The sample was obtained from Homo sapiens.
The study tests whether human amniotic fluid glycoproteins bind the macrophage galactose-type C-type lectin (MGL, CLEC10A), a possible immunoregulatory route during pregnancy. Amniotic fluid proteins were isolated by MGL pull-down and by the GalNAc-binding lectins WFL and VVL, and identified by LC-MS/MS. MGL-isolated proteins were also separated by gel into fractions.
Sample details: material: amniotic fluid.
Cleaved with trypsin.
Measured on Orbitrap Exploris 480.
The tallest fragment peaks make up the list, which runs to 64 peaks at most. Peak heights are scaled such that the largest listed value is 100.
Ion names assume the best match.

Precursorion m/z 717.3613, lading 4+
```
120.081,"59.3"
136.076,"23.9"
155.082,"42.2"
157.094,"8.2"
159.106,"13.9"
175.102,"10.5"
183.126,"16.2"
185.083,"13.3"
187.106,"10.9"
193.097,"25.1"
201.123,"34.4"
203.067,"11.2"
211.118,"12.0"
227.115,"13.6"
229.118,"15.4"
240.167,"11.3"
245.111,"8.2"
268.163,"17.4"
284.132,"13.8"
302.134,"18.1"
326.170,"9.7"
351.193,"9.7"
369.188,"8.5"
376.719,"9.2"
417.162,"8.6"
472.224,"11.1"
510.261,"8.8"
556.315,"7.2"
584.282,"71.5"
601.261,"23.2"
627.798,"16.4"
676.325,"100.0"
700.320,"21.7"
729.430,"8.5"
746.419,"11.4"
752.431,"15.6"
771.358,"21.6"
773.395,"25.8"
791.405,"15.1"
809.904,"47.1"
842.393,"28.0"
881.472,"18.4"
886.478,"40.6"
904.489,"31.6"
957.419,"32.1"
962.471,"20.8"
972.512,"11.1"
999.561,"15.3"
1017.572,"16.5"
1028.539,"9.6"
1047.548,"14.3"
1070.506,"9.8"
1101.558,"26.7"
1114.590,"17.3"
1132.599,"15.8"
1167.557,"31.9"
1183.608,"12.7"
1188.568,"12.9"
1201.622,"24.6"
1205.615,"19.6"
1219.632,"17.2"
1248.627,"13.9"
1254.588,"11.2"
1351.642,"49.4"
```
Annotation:
700.320	y5
771.358	y6
842.393	y7
957.419	y8
1070.506	y9
1167.557	y10
584.282	y10++
1254.588	y11
627.798	y11++
1351.642	y12
676.325	y12++
809.904	y15++
729.430	b6
972.512	b8
1101.558	b9
1248.627	b10
193.097	a2
155.082	int(PG)
201.123	int(LD-CO)
229.118	int(LD)
268.163	int(PGI)
326.170	int(PLD)
752.431	int(PK(cam)LLQD)
120.081	imm(F)
136.076	imm(Y)
Rank 1: GYPK(cam)LLQDEFPGIPSPLDAAVEC(cam)HR 0.45; or (cam)-GYPKLLQDEFPGIPSPLDAAVEC(cam)HR 0.25; or anything else 0.30